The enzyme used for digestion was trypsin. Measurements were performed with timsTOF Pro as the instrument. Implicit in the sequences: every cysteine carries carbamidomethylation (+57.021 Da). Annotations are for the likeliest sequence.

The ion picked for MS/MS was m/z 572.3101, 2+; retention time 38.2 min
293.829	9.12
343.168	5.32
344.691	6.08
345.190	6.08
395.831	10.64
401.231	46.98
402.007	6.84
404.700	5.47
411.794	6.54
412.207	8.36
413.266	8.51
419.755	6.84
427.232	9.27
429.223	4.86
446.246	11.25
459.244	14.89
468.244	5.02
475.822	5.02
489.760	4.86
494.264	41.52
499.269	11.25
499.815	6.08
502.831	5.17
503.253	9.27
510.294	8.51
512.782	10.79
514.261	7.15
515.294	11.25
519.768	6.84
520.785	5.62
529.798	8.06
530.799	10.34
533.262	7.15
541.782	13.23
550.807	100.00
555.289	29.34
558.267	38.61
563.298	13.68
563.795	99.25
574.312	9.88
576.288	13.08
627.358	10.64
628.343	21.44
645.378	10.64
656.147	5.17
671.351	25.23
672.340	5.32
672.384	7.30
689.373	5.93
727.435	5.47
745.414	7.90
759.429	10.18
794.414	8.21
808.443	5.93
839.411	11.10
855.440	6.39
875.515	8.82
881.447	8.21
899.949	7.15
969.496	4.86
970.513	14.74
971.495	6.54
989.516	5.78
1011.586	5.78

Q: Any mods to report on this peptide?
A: Yes, report carbamylation on the N-terminus.

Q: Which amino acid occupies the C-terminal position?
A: It is arginine (R).

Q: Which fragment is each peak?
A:
m/z 446.246: y3
m/z 344.691: y5++
m/z 401.231: y6++
m/z 494.264: y8++
m/z 969.496: b8
m/z 429.223: y3-NH3
m/z 558.267: y4-NH3
m/z 671.351: y5-NH3
m/z 563.298: precursor-H2O++
m/z 563.795: precursor-NH3++
m/z 514.261: int. IERD

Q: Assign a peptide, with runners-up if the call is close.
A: [+43.0058]-LADLIERDR, 0.85

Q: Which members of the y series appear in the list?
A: y3, y5, y6 and y8.